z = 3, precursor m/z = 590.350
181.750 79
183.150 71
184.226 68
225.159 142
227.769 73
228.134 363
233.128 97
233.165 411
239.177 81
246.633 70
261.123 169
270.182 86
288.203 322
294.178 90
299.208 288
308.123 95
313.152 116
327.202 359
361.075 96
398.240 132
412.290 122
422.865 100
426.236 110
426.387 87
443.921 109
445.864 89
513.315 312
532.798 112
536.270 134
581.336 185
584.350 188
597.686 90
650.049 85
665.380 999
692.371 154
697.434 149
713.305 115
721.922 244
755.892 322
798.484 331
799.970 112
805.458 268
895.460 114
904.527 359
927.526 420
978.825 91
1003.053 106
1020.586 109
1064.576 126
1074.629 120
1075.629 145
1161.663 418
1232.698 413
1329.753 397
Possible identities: {"GIGVIPASGLVLRPEYK": "99%"}
Chemical formula: C82H137N21O22 | Explained intensity: 52% | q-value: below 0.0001 | Protein: Hydrogenase expression/formation protein HypD (hypD, Q8KBJ3) | Species: Chlorobaculum tepidum | Measured neutral mass: 1768.028 Da | Residues whose order the peaks leave open: G1-I2, G9-L10, P14-K17
Labelled peaks:
m/z 665.380: y12++
m/z 1161.663: y10+
m/z 1232.698: y11+
m/z 1329.753: y12+
m/z 228.134: b3+
m/z 327.202: b4+
m/z 904.527: y7+
m/z 299.208: a4+
m/z 805.458: y6+
m/z 721.922: y13++
m/z 584.350: p-H2O+++
m/z 581.336: y10++
m/z 692.371: y5+
m/z 1075.629: y9+ isotope
m/z 536.270: y4+
m/z 1074.629: y9+
m/z 313.152: int. PASG
m/z 799.970: y15++
m/z 426.236: int. PASGL
m/z 270.182: int. IGV
Probable second peptide in the scan: FLPYWHETIAPQIR/3 at m/z 590.98, with y2+ 288.203, y4+ 513.315, y6+ 697.434, y7+ 798.484, y8+ 927.526

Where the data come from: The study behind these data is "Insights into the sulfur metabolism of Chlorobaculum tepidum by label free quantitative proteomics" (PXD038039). Species sampled: Chlorobaculum tepidum TLS. Recorded for this sample: material: whole cell lysate; time: 40 hours post incubation. Protease: trypsin. MS/MS fragmentation: HCD.